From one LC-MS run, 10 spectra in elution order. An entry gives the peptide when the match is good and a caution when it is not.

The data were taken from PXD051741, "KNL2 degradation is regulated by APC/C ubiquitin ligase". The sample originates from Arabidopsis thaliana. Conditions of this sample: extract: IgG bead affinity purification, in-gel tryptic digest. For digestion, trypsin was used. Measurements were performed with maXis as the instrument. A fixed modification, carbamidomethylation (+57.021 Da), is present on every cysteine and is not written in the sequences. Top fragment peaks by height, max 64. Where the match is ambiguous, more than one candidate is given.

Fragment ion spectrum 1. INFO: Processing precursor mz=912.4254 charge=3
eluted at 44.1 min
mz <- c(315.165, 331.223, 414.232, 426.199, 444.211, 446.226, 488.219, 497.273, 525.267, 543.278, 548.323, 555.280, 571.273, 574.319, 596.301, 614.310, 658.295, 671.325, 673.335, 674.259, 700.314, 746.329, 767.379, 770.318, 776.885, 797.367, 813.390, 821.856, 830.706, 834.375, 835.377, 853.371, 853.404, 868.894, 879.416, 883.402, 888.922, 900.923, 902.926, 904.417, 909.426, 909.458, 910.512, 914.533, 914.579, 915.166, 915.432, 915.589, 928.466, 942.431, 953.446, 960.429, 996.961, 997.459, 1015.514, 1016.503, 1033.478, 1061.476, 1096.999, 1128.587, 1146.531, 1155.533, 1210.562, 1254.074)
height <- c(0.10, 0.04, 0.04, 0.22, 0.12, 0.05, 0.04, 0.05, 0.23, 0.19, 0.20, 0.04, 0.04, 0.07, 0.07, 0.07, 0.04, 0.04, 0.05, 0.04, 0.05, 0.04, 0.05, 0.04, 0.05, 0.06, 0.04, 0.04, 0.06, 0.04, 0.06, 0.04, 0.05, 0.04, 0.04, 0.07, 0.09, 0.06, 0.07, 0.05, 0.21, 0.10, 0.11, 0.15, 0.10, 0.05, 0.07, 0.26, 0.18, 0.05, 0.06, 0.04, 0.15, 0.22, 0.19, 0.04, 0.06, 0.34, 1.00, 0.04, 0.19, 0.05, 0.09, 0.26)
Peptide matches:
- EVSQVAESEALTSDQLVDGTDDDRR	confident, 99%
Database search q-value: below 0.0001; Precursor neutral mass: 2734.254 Da
What each peak is: y2 +RR (331.223), y7 (834.375), y13^2 (746.329), y15^2 +LT (853.404), y16^2 +A (888.922), y17^2 +E (953.446), y18^2 +S (996.961), y19^2 +E (1061.476), y20^2 +A (1096.999), y21^2 +V (1146.531), y22^2 +Q (1210.562), y23^2 +S (1254.074), b4 (444.211), b5 +V (543.278), b6 +A (614.310), y5-H2O (658.295), b4-H2O (426.199), b5-H2O (525.267), b6-H2O (596.301), int. VSQ (315.165), int. VSQV (414.232), y18^2+i (997.459)

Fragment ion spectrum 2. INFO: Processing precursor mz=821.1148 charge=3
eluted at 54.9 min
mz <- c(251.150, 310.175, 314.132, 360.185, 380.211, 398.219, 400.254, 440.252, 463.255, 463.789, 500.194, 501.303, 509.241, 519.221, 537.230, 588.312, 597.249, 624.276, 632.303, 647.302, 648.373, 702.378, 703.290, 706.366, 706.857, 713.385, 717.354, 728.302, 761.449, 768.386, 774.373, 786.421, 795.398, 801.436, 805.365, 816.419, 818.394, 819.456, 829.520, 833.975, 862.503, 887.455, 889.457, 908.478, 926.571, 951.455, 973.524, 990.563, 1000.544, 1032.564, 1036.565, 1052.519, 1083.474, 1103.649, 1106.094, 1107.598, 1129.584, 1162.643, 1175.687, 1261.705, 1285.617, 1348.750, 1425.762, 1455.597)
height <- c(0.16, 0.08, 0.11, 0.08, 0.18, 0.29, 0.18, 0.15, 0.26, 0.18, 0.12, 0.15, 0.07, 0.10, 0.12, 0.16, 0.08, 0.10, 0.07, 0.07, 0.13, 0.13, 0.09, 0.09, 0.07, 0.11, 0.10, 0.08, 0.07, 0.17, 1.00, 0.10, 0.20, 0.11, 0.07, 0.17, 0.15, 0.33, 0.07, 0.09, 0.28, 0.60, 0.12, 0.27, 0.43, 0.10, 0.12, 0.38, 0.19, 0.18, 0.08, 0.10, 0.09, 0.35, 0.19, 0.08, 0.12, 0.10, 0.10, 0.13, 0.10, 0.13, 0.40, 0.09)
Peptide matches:
- HLFPNWIKPADSEPPPLLVYK	fairly confident, 90%
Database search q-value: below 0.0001; Precursor neutral mass: 2460.323 Da
What each peak is: y2 +YK (310.175), y7 (829.520), y8 +P (926.571), y8^2 (463.789), y13 (1425.762), y13^2 (713.385), y15^2 +IK (833.975), y18^2 +PNW (1032.564), y19^2 +F (1106.094), y20^2 +L (1162.643), b2 +HL (251.150), b3 +F (398.219), b6 +PNW (795.398), b7 +I (908.478), b8 +K (1036.565), b13^2 (768.386), b3-H2O (380.211), int. SEP (314.132), int. PADSEP (597.249)
Probably co-isolated: GYASSAIQTLFTGPVK (2+), giving y4 (400.254), y5 (501.303), b6 (537.230), y6 (648.373), y8 (862.503), y9 (990.563), y10 (1103.649), y13 (1348.750)

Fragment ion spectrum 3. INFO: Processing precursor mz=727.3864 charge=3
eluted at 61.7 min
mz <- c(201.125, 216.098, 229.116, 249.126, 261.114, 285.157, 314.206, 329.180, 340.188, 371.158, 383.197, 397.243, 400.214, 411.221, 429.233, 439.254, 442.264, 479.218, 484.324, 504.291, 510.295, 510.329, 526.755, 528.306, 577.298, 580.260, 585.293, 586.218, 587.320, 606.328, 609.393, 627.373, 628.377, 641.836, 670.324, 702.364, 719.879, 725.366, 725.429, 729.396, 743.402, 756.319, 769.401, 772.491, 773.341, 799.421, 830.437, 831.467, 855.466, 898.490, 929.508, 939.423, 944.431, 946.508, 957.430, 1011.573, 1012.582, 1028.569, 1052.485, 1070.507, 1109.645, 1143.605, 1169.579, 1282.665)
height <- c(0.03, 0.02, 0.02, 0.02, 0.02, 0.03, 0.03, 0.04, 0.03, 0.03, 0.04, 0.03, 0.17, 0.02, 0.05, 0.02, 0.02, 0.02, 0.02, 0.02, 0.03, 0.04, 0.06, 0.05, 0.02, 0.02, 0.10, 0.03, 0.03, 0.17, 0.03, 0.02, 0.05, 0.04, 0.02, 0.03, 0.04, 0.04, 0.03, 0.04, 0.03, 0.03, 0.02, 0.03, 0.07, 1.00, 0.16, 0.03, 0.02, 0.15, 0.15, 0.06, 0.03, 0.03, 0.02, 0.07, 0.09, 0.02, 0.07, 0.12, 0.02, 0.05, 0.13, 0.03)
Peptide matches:
- SGSQVENAPSLVLVPNNWLR	fairly confident, 90%
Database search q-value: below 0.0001; Precursor neutral mass: 2179.137 Da
What each peak is: y5 (702.364), y6 +P (799.421), y6^2 (400.214), y7 +V (898.490), y8 +L (1011.573), b8 (773.341), b10 +PS (957.430), b11 +L (1070.507), b12 +V (1169.579), b13 +L (1282.665), b8-NH3 (756.319), b10-H2O (939.423), int. SL (201.125), int. SQ (216.098), int. VE (229.116), int. PSLV (397.243), int. PSLVL (510.329), int. PSLVLV (609.393), y8+i (1012.582)

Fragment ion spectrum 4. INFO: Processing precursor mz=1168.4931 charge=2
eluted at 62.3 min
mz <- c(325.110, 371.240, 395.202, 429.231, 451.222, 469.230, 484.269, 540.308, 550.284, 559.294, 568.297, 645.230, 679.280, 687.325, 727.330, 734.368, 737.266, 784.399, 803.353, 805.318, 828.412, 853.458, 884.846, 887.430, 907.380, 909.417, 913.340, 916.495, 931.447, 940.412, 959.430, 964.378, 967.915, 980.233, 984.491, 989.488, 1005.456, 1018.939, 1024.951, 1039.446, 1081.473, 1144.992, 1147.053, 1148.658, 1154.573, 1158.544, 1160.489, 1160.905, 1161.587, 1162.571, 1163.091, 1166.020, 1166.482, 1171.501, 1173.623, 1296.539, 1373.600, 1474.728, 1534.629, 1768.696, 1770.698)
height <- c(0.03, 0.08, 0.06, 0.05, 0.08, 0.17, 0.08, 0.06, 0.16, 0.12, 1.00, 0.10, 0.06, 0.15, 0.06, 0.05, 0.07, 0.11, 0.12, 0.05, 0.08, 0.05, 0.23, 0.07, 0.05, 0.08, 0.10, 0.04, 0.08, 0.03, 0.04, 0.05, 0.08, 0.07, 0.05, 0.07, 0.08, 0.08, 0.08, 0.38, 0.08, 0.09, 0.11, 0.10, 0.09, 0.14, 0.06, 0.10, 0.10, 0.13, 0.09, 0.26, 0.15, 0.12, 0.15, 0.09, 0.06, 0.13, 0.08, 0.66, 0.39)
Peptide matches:
- EEPLVPDEMWFCPQCNER	fairly confident, 90%
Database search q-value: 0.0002; Precursor neutral mass: 2334.972 Da
What each peak is: y6 (803.353), y9 +WFC (1296.539), y13 (1768.696), y13^2 (884.846), y16^2 +PLV (1039.446), b4 (469.230), b5 +V (568.297), b8 +PDE (909.417), b11 +MWF (1373.600), b4-H2O (451.222), b5-H2O (550.284)

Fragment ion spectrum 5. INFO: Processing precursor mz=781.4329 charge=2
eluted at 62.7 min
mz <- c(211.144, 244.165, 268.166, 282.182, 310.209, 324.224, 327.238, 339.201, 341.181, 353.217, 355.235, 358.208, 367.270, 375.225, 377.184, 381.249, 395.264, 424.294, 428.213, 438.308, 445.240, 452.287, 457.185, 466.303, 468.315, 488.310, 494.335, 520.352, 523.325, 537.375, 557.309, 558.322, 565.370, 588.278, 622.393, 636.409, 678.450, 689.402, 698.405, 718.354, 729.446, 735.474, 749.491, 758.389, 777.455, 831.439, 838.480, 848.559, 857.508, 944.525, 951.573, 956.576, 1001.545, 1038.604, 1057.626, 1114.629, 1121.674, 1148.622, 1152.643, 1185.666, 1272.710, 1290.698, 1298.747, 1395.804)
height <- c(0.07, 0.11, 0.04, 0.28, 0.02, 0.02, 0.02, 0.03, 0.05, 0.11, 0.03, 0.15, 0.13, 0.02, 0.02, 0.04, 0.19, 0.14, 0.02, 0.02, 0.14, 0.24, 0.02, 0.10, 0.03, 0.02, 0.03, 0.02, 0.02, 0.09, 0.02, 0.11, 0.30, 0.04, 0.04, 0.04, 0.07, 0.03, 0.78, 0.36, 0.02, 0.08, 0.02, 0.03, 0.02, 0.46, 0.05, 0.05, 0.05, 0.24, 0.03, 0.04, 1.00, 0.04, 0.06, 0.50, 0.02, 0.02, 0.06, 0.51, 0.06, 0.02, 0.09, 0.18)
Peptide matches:
- AAFSQTVQQLLDLK	fairly confident, 90%
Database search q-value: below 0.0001; Precursor neutral mass: 1560.851 Da
What each peak is: y3 +DLK (375.225), y4 +L (488.310), y6 +QL (729.446), y7 +Q (857.508), y8 +V (956.576), y9 +T (1057.626), y10 +Q (1185.666), y11 +S (1272.710), b4 (377.184), b6-H2O (588.278)

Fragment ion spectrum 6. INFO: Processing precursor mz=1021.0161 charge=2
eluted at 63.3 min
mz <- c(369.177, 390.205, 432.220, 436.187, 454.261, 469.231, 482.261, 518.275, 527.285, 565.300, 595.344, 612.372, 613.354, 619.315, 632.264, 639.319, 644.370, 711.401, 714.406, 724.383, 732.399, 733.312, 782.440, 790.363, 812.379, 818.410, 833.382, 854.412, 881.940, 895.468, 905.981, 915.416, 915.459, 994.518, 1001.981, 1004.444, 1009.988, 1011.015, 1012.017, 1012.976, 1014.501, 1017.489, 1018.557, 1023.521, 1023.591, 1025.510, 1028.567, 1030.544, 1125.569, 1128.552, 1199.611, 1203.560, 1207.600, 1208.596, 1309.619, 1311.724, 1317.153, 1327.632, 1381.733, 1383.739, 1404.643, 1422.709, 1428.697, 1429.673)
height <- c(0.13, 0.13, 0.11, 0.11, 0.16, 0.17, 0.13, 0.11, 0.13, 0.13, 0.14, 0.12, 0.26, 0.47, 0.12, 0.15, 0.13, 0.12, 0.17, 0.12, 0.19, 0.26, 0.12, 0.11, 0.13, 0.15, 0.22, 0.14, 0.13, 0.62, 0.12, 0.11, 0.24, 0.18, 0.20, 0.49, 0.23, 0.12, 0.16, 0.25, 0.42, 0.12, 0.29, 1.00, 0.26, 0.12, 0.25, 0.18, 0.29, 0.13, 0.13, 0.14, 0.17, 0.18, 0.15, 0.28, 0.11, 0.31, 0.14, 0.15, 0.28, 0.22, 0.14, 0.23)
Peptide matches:
- LEGLSLTSDMVYITQSAGR	tentative, 50%
- IEGLSLTSDMVYITQSAGR	tentative, 50%
Precursor neutral mass: 2040.018 Da
What each peak is for the first candidate: y4 (390.205), y5 +Q (518.275), y6 +T (619.315), y7 +I (732.399), y8 +Y (895.468), y9 +V (994.518), y10 +M (1125.569), y12 +SD (1327.632), y13 +T (1428.697), b6 (613.354), b7 +T (714.406), b12 (1309.619), b13 +I (1422.709), b5-H2O (482.261), b6-H2O (595.344), b11-H2O (1128.552), precursor-H2O^2 (1012.017)

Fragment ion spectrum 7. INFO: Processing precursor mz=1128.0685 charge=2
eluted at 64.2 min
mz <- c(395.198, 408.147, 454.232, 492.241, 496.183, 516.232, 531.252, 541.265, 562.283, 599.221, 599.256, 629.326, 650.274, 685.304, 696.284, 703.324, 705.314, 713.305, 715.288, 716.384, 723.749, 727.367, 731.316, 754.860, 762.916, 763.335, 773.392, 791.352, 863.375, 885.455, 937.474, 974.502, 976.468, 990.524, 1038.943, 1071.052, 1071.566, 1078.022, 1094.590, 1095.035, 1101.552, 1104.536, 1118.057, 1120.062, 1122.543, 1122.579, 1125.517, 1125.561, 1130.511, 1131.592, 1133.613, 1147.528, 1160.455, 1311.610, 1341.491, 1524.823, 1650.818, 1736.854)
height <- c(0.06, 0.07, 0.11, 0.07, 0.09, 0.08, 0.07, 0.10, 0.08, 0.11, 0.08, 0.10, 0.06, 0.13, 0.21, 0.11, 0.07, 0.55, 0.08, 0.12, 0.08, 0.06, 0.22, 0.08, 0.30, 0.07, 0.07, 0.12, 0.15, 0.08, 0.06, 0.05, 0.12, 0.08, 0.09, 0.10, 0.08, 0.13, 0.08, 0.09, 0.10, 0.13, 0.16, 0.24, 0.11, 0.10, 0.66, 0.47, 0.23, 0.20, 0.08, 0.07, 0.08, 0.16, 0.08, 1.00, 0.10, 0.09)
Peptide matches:
- DNAETSIPPLLLSLSGDHGYR	tentative, 60%
Precursor neutral mass: 2254.122 Da
What each peak is: y3 +GYR (395.198), y7 (791.352), y10 +LSL (1104.536), y14 (1524.823), y14^2 (762.916), b7 (731.316), b7-H2O (713.305), a7 (703.324)

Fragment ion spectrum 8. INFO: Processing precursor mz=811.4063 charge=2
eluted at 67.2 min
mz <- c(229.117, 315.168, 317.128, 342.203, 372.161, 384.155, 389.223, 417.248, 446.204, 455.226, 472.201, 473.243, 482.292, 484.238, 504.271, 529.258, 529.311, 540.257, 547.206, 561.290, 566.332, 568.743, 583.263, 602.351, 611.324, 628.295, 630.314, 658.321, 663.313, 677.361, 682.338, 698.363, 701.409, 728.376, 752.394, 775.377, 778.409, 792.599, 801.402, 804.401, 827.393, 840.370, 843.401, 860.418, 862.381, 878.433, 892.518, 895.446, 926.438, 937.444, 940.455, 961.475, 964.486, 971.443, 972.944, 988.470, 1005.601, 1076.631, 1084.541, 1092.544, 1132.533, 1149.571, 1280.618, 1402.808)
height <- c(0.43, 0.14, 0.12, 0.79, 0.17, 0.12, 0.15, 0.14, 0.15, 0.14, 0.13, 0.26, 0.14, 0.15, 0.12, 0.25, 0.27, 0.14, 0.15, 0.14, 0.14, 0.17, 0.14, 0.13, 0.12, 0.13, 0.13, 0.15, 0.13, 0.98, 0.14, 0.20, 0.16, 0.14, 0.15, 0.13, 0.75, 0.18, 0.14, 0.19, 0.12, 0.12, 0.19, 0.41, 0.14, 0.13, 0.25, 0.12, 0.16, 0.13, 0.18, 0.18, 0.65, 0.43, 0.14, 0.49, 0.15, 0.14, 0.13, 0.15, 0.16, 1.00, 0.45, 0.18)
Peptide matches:
- DLLMGQWTPYLER	confident, 99%
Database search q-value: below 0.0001; Precursor neutral mass: 1620.798 Da
What each peak is: y3 +LER (417.248), y5 +PY (677.361), y6 +T (778.409), y7 +W (964.486), y8 +Q (1092.544), y9 +G (1149.571), y10 +M (1280.618), b2 +DL (229.117), b3 +L (342.203), b4 +M (473.243), b6 +GQ (658.321), y9-NH3 (1132.533), b4-H2O (455.226), int. MGQ (317.128)

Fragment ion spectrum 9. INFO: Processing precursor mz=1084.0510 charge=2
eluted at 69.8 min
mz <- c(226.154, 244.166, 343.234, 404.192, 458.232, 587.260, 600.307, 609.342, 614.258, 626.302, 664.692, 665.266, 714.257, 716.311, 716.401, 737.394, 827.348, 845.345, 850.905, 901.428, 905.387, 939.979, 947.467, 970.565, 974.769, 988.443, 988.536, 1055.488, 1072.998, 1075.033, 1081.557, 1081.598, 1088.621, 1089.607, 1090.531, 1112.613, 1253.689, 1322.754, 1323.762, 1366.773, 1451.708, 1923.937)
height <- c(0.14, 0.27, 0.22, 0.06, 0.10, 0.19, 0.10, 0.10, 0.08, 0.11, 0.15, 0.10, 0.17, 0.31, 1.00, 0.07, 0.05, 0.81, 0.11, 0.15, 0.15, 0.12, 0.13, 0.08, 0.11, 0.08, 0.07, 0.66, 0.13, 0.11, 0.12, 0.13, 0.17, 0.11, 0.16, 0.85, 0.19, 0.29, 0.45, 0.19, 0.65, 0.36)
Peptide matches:
- ISAEGEEEPLPWLPEFVPK	fairly confident, 90%
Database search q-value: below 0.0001; Precursor neutral mass: 2166.087 Da
What each peak is: y2 +PK (244.166), y3 +V (343.234), y6 +PEF (716.401), y9 +PWL (1112.613), y11 +PL (1322.754), b7 (716.311), b8 +E (845.345), b10 +PL (1055.488), b13 +PWL (1451.708), b17 (1923.937), y2-H2O (226.154), b8-H2O (827.348), y11+i (1323.762)

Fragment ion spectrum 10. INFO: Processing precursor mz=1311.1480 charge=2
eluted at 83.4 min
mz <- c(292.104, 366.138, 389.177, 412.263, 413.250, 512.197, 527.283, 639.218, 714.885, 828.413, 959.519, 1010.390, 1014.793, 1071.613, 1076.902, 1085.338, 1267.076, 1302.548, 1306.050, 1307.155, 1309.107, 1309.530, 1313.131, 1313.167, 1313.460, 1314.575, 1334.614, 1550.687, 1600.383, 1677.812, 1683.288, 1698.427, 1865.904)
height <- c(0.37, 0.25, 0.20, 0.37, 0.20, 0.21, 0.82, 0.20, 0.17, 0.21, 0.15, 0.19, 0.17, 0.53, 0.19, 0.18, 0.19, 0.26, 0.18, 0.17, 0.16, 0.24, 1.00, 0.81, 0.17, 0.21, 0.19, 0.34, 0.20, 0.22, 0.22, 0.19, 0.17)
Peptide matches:
- LLNEFIDLLSEYEDVETADPAPK	tentative, 60%
Precursor neutral mass: 2620.281 Da
What each peak is: y5 (527.283), y8 +ETA (828.413), y12 (1334.614), y14 +SE (1550.687), b9 (1071.613)